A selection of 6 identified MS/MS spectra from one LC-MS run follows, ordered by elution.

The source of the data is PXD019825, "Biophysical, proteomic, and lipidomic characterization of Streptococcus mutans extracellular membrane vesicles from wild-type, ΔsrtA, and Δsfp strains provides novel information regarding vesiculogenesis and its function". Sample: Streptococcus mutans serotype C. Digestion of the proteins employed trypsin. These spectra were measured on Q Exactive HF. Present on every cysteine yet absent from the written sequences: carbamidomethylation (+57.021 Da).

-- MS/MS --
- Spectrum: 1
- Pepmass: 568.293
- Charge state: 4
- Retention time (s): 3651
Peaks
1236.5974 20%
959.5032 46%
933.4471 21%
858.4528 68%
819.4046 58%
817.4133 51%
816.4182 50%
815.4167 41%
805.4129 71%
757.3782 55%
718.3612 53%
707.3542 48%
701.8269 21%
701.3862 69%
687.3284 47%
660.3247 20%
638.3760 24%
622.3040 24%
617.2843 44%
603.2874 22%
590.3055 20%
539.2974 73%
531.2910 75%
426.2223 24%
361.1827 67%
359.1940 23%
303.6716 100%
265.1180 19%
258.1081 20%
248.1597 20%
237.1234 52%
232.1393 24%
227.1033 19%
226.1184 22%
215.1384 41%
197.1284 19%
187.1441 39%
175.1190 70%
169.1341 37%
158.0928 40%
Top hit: ATLTYEGGKINYTGYVLNHR, fairly confident, 90%
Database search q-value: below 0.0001 | Measured neutral mass: 2269.143 Da
Peak labels: 531.2910 (y14³⁺) | 539.2974 (y4) | 175.1190 (y1) | 858.4528 (y7) | 959.5032 (y8) | 158.0928 (y1-NH3) | 426.2223 (y3) | 638.3760 (y5) | 1236.5974 (y10)

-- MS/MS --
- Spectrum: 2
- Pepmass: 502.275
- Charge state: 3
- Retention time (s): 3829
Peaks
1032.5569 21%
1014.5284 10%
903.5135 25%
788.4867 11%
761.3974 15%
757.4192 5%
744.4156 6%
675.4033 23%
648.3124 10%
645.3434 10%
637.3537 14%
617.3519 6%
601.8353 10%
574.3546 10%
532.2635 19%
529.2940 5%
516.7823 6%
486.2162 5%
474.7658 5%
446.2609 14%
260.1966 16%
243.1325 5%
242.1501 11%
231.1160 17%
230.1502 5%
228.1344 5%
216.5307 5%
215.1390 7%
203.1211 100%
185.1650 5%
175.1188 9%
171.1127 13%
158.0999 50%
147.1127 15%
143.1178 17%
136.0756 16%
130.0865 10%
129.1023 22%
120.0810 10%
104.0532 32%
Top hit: RFNNIVICAIER, fairly confident, 90%
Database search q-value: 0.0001 | Measured neutral mass: 1503.803 Da
Peak labels: 532.2635 (b4) | 761.3974 (y6) | 648.3124 (y5) | 645.3434 (b5) | 120.0810 (imm(F)) | 175.1188 (y1) | 744.4156 (b6) | 617.3519 (a5)
Probably co-isolated: MVAGLEDITKGELK (3+, m/z 501.94): 147.1127 (y1) | 231.1160 (b2) | 260.1966 (y2) | 446.2609 (y4) | 574.3546 (y5) | 675.4033 (y6) | 788.4867 (y7) | 903.5135 (y8) | 1032.5569 (y9)

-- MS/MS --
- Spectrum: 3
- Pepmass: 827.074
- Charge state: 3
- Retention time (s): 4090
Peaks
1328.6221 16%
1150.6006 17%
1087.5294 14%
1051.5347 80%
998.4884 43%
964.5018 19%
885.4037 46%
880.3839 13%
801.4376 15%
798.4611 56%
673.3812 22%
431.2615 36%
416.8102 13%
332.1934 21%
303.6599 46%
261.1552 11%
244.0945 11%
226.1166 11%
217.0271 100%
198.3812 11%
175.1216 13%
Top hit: KLDNNADNLSDQVSYQLEVANK selected as M+1, fairly confident, 85%; or other, doubtful, 15%
Measured neutral mass: 2478.200 Da (M+1 peak)
Peak labels: 1051.5347 (y9) | 885.4037 (b8) | 998.4884 (b9) | 431.2615 (y4) | 673.3812 (y6) | 332.1934 (y3) | 964.5018 (y8) | 1150.6006 (y10) | 1328.6221 (b12) | 801.4376 (y7) | 244.0945 (internal-DQ) | 261.1552 (y2)

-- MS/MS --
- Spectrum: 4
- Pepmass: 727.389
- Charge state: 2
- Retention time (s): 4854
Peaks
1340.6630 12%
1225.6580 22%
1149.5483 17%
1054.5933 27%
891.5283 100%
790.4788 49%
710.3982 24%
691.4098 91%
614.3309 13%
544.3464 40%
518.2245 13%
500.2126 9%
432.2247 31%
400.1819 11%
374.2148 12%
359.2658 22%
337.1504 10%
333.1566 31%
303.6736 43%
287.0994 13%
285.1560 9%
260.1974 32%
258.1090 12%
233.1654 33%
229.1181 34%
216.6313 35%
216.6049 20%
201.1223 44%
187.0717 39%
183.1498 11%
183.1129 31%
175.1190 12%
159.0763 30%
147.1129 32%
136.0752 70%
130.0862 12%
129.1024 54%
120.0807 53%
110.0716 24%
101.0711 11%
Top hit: LDGNYTVFGQVIK, confident, 99%
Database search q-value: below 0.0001 | Measured neutral mass: 1452.763 Da
Peak labels: 891.5283 (y8) | 691.4098 (y6) | 136.0752 (imm(Y)) | 129.1024 (y1-H2O) | 120.0807 (imm(F)) | 790.4788 (y7) | 201.1223 (a2) | 544.3464 (y5) | 229.1181 (b2) | 260.1974 (y2) | 147.1129 (y1) | 333.1566 (internal-FGQ) | 432.2247 (internal-VFGQ) | 1054.5933 (y9) | 359.2658 (y3) | 1225.6580 (y11) | 287.0994 (internal-DGN) | 130.0862 (y1-NH3) | 400.1819 (b4) | 101.0711 (imm(Q)) | 285.1560 (internal-GQV)

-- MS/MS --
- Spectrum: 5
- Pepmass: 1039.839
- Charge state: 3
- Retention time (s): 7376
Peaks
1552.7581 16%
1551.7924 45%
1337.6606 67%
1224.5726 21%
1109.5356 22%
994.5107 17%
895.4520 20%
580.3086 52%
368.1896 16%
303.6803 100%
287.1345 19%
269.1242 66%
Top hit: NATVQVNNGFDDYKTILDDVSLDIYER, fairly confident, 90%
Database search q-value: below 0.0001 | Measured neutral mass: 3116.495 Da
Peak labels: 1337.6606 (y11) | 269.1242 (b3-H2O) | 580.3086 (y4) | 1551.7924 (y13) | 1109.5356 (y9) | 1224.5726 (y10) | 895.4520 (y7) | 287.1345 (b3) | 994.5107 (y8) | 368.1896 (b4-H2O)

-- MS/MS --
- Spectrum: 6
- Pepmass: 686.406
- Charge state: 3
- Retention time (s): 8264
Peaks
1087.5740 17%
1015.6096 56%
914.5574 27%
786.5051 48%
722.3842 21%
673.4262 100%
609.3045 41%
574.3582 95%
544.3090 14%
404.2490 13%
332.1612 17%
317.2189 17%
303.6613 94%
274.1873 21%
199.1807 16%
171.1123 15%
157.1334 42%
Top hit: AIPSFIVGSAVTGALVGLSGIK, fairly confident, 90%
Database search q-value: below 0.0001 | Measured neutral mass: 2056.196 Da
Peak labels: 673.4262 (y7) | 574.3582 (y6) | 1015.6096 (y11) | 786.5051 (y8) | 157.1334 (a2) | 914.5574 (y10) | 332.1612 (internal-PSF) | 317.2189 (y3) | 171.1123 (internal-AV) | 544.3090 (internal-PSFIV) | 404.2490 (y4)